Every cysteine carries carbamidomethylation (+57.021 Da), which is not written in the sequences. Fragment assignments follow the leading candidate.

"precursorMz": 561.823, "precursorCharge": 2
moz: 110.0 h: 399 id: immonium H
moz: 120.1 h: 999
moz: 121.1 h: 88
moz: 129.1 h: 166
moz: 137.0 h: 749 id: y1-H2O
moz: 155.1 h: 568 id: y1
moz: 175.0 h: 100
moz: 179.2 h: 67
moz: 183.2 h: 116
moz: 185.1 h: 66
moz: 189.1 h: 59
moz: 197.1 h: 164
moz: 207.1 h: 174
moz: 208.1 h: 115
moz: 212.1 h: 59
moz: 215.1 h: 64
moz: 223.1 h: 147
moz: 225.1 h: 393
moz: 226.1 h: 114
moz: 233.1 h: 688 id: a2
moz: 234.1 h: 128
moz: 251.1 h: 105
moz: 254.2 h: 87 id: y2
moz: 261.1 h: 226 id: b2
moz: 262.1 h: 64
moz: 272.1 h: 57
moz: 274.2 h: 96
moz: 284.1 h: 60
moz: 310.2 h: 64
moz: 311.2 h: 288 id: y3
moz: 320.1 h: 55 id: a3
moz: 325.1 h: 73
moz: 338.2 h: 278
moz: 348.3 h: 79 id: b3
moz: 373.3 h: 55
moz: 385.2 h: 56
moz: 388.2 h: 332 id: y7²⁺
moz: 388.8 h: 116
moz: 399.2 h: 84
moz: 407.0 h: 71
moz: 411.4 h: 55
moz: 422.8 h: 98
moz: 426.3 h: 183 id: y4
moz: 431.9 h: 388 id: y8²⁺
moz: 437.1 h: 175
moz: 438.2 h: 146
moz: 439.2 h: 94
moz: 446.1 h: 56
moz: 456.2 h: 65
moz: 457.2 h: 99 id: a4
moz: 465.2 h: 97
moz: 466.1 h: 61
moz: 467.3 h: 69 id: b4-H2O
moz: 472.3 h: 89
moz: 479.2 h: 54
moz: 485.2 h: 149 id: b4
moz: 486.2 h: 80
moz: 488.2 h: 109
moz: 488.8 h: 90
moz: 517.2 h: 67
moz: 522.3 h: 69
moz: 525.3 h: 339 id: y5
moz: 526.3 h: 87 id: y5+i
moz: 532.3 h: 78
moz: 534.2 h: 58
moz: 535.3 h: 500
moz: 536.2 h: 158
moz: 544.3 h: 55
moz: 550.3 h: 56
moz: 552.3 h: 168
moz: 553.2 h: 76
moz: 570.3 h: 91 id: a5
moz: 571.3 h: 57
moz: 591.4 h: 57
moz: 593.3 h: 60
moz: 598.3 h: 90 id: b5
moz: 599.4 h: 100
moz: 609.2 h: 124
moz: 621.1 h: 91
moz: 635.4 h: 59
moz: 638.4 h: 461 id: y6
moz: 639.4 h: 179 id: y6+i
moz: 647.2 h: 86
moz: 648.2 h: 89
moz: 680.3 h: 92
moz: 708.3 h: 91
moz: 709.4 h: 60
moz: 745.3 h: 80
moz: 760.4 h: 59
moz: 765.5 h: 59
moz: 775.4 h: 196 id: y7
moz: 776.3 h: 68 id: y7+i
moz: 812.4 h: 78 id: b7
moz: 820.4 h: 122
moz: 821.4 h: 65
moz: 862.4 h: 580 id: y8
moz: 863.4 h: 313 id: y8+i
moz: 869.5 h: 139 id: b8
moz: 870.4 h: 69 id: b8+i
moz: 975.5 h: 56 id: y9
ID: FLSHLVDGVK[Label:13C(6)15N(2)] (secure)
Monoisotopic mass: 1121.6324 Da
Share of listed intensity explained: 47%
Backbone bonds with an ion: 9 of 9
Protein match: Exportin-7 (XPO7, Q9UIA9)
Taxon: Homo sapiens
Measured neutral mass: 1121.631 Da
Residues the ladder does not order: none

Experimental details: This sample is of Homo sapiens origin. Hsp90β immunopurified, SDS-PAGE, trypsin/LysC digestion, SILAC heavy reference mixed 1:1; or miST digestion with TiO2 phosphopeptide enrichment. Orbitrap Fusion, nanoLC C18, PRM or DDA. Spectrometer: Orbitrap Fusion. Fragments were measured at unit resolution, so match them within 0.5 m/z.